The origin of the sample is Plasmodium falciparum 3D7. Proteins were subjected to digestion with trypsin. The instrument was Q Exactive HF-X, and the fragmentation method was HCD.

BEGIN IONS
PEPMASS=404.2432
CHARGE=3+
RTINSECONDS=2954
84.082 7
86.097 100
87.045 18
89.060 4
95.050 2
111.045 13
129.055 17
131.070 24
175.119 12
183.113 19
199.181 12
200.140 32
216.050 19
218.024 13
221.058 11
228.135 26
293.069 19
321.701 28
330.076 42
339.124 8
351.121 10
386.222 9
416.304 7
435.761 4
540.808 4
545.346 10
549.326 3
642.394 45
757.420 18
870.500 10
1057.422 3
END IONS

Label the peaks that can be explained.
175.119 is y1 +R | 416.304 is y3 +KI | 545.346 is y4 +E | 642.394 is y5 +P | 321.701 is y5^2 | 757.420 is y6 +D | 870.500 is y7 +I | 435.761 is y7^2 | 549.326 is y9^2 +NI | 228.135 is b2 +LN | 540.808 is y9-17^2 | 200.140 is a2 | 84.082 is imm(K-17) | 86.097 is imm(L/I)

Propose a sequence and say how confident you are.
LNIIDPEKIR
Match probability: 0.99
Alternative assignments: none

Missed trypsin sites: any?
Missed cleavages: 1; C-terminal to K8.

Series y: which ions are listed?
y1, y3, y4, y5, y6, y7 and y9.